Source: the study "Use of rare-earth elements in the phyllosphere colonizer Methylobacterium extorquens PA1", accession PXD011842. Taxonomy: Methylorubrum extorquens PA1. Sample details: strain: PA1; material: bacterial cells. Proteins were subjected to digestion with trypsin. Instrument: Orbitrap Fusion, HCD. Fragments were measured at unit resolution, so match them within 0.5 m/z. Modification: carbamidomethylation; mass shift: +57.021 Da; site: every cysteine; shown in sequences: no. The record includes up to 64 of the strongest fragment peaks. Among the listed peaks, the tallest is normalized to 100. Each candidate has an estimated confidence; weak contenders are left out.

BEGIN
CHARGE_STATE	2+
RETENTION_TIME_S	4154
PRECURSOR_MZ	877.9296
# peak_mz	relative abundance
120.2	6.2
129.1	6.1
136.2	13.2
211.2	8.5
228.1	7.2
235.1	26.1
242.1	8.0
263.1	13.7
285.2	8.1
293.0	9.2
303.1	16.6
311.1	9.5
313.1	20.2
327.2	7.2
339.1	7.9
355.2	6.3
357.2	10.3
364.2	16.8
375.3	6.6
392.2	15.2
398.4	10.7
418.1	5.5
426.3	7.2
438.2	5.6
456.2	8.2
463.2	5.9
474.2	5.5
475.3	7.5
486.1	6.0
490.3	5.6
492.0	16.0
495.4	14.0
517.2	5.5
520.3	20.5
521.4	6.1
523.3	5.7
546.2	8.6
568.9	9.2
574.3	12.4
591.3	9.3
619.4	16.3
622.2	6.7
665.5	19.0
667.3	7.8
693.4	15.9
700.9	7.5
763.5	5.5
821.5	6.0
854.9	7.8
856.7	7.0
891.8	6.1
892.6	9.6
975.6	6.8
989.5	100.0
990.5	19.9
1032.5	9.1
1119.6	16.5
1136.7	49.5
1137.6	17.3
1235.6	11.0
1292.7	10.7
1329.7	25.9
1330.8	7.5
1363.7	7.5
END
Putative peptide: VYEAGVFPAQFGADAGR
P(correct): 99%
Mods: none
Molecular formula: C80H115N21O24
Calculated mass: 1753.8424 Da
Bond coverage: 12 of 16
Measured neutral mass: 1753.845 Da
Order not shown by the fragments: V1-Y2, G12-A13, A15-R17
Annotated peaks:
989.5,y10
1136.7,y11
235.1,a2
520.3,b5
990.5,y10 isotope
1137.6,y11 isotope
364.2,a3
303.1,y3
1119.6,y11-NH3
619.4,b6
693.4,y7
392.2,b3
495.4,y10^2
263.1,b2
136.2,imm Y
1235.6,y12
1292.7,y13
892.6,y9
591.3,a6
568.9,y11^2
546.2,y6
285.2,y3-H2O
1363.7,y14
120.2,imm F
521.4,b5 isotope
821.5,y8
463.2,b4
418.1,y4